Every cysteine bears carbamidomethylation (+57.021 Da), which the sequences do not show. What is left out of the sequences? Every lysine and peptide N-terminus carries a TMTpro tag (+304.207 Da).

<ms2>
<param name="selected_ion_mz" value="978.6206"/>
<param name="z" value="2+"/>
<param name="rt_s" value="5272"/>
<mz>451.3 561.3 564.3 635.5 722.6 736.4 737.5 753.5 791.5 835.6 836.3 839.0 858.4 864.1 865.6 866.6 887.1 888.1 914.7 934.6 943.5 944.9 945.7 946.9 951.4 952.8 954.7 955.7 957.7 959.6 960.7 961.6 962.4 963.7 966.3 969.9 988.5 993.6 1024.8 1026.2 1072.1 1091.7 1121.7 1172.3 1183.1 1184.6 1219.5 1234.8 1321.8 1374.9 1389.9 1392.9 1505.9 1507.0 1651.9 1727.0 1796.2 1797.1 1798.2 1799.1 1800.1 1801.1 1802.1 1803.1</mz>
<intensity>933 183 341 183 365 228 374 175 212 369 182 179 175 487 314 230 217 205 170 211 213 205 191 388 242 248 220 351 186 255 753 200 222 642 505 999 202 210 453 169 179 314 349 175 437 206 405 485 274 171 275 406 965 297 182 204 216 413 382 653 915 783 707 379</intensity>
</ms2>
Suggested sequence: KQQQLSALK
Match confidence: very high, 99%
Other possibilities: none
Modified residues: only the fixed ones
Calculated mass: 1955.2349 Da
Precursor error: -4.2 ppm
Share of listed intensity explained: 38%
Bonds covered: 8 of 8
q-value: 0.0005
Protein match: Myosin-10 (MYH10, P35580)
Precursor neutral mass: 1955.227 Da
Residues whose order the peaks leave open: none
Explained peaks:
* 451.3 = y1
* 564.3 = y2
* 635.5 = y3
* 722.6 = y4
* 737.5 = b1
* 753.5 = b8++
* 835.6 = y5
* 865.6 = b2
* 963.7 = y6
* 969.9 = precursor-H2O++
* 993.6 = b3
* 1091.7 = y7
* 1121.7 = b4
* 1219.5 = y8
* 1234.8 = b5
* 1321.8 = b6
* 1374.9 = b7-H2O
* 1392.9 = b7
* 1505.9 = b8
* 1507.0 = b8 isotope

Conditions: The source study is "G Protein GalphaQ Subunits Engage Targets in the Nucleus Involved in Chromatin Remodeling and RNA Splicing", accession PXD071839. Biological source: Homo sapiens. Experimental condition: strain: HEK293A; material: cells; extract: streptavidin pulldown of biotinylated proteins; multiplexed conditions: Galphaq(Q209L)-TurboID, Galphaq(wild type)-TurboID, TurboID-CaaX control. Digested with trypsin. The peptide ions were fragmented by CID; the mass spectrometer was Orbitrap Fusion. Low-resolution MS/MS; allow 0.5 m/z on fragment masses.